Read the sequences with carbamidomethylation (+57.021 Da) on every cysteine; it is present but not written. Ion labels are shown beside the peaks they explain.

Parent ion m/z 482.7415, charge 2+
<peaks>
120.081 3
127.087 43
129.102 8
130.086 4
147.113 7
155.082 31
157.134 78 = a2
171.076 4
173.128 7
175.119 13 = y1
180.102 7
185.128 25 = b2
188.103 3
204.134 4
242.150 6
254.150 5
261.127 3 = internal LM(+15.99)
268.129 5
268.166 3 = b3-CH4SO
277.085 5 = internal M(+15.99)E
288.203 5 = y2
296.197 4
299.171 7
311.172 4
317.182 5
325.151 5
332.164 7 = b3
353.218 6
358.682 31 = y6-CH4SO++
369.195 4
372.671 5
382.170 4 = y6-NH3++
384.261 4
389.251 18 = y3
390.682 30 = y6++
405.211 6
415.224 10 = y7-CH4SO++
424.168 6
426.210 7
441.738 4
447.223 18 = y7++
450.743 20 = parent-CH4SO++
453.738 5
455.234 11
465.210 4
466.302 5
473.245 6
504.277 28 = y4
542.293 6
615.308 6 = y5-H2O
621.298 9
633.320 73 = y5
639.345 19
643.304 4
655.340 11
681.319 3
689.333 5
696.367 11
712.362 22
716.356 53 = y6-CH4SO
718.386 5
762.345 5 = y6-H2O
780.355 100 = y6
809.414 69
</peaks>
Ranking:
#1 ALM(+15.99)EDTLR	confident, 99%
Modified residues: oxidation on M3
Formula: C39H69N11O15S
Precursor mass error: -1.1 ppm
Intensity explained: 57%
Cleavages seen: 7 of 7
From protein: Hyaluronidase-3 (HYAL3, O43820)
Residues: 179-186
Observed mass: 963.468 Da

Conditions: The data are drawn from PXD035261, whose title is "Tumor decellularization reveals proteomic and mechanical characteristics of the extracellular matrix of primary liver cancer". Taxon: Homo sapiens. The enzyme used for digestion was trypsin. Spectra from Orbitrap Fusion Lumos, fragmentation method HCD.